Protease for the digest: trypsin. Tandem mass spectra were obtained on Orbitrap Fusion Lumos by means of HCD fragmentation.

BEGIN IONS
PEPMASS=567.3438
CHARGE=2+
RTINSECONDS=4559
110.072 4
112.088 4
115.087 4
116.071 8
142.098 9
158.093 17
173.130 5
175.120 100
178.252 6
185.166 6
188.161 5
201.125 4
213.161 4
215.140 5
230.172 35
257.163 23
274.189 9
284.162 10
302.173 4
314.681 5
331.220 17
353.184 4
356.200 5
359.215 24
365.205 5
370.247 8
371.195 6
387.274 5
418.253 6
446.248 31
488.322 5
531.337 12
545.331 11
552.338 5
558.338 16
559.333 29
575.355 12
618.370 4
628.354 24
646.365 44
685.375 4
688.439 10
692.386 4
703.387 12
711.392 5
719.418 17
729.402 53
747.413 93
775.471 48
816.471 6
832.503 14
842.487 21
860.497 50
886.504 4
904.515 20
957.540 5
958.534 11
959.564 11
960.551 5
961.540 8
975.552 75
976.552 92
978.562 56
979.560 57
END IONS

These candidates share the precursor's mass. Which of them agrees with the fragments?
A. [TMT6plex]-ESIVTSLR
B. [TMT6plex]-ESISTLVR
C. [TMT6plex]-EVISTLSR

Answer: B

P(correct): 99%
Peak annotations: R-NH3 immonium = 112.088, y1-NH3 = 158.093, internal SI-CO = 173.130, y1 = 175.120, internal LV-CO = 185.166, internal SI = 201.125, internal LV = 213.161, internal TL = 215.140, intact tag = 230.172, y2-NH3 = 257.163, y2 = 274.189, internal IST-H2O = 284.162, internal IST = 302.173, a1 = 331.220, b1 = 359.215, y3-NH3 = 370.247, y3 = 387.274, a2 = 418.253, b2 = 446.248, y4 = 488.322, a3 = 531.337, parent-H2O++ = 558.338, b3 = 559.333, y5 = 575.355, a4 = 618.370, b4-H2O = 628.354, b4 = 646.365, y6 = 688.439, a5 = 719.418, b5-H2O = 729.402, b5 = 747.413, y7 = 775.471, a6 = 832.503, b6-H2O = 842.487, b6 = 860.497, b7 = 959.564